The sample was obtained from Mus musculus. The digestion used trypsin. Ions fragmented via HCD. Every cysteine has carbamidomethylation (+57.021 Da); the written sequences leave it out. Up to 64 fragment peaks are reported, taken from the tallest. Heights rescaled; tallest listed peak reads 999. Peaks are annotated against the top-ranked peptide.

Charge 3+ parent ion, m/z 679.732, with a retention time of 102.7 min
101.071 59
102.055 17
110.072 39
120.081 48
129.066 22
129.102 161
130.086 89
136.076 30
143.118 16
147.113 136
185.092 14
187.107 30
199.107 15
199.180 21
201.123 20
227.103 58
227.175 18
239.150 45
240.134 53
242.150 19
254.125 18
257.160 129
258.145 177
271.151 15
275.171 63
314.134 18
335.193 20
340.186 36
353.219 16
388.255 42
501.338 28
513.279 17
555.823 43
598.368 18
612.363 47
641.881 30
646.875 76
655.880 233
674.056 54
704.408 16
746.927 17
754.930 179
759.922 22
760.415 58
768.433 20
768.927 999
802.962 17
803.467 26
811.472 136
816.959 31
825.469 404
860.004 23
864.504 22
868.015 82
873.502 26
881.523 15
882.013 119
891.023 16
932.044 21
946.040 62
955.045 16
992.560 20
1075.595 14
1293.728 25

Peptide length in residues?
It has 18 residues.

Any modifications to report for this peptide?
Negative.

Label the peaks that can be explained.
101.071,immonium Q
102.055,immonium E
129.066,int(GA)
129.102,y1-H2O
130.086,y1-NH3
147.113,y1
185.092,int(SP)
199.107,int(PE-CO)
199.180,int(LI-CO)
201.123,int(LS)
227.103,int(PE)
227.175,int(LI)
242.150,int(IQ)
254.125,b2-NH3
257.160,y2-H2O
258.145,y2-NH3
271.151,b2
275.171,y2
314.134,int(SPE)
335.193,b5++
340.186,int(PEL)
388.255,y3
501.338,y4
513.279,b4
555.823,b10++
612.363,b11++
646.875,b12-H2O++
655.880,b12++
674.056,p-NH3+++
704.408,b13++
759.922,b14-H2O++
760.415,b14-NH3++
768.927,b14++
816.959,b15-NH3++
825.469,b15++
864.504,b7-NH3
873.502,b16-NH3++
881.523,b7
882.013,b16++
946.040,b17++
992.560,b9-NH3
1293.728,b12-NH3

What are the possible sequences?
  NRIERVLGATLSPELIQK, 99%

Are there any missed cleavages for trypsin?
Missed sites: 2, after R2 and R5.

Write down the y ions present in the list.
y1, y2, y3 and y4.

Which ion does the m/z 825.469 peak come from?
You are looking at b15++ at m/z 825.469, which corresponds to the first 15 residues (NRIERVLGATLSPEL), charge 2+.

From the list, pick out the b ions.
b2, b4, b5, b7, b10, b11, b12, b13, b14, b15, b16 and b17.